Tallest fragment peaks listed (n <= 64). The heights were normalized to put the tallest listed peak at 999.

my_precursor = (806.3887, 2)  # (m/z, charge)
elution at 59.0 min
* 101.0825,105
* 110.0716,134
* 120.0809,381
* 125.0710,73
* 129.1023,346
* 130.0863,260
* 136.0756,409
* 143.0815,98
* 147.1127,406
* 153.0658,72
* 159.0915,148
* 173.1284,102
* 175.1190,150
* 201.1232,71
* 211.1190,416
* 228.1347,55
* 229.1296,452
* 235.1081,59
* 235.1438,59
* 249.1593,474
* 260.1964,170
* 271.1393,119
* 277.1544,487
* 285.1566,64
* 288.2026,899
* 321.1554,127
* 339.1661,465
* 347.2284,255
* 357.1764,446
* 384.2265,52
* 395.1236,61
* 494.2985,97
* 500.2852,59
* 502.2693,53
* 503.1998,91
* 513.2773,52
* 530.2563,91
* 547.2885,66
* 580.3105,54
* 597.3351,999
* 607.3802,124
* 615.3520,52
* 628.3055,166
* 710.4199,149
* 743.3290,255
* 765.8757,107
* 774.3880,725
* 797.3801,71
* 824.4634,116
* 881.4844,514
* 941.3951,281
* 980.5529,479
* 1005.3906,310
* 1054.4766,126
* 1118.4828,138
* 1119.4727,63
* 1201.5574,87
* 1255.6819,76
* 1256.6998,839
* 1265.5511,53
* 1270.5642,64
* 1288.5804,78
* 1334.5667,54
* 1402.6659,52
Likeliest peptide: RENLDDM(+15.99)DLFSLK - 0.99
Molecular formula: C68H110N18O25S
Error: +1.1 ppm
Species: Drosophila melanogaster
Order taken from the database: R1-L4, M7-D8
Explained peaks:
m/z 147.11: y1 +K
m/z 260.20: y2 +L
m/z 347.23: y3 +S
m/z 494.30: y4 +F
m/z 607.38: y5 +L
m/z 513.28: b4
m/z 628.31: b5 +D
m/z 743.33: b6 +D
m/z 1005.39: b8 +M(+15.99)D
m/z 503.20: b8^2
m/z 1118.48: b9 +L
m/z 1265.55: b10 +F
m/z 129.10: y1-H2O
m/z 130.09: y1-NH3
m/z 941.40: b8-CH4SO
m/z 1054.48: b9-CH4SO
m/z 1288.58: b11-CH4SO
m/z 1334.57: b11-H2O
m/z 774.39: precursor-CH4SO^2
m/z 797.38: precursor-H2O^2
m/z 339.17: ENL-H2O internal
m/z 357.18: ENL internal
m/z 120.08: immonium F

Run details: Species: Drosophila melanogaster. Protease: trypsin. Instrument and fragmentation method: Q Exactive, HCD.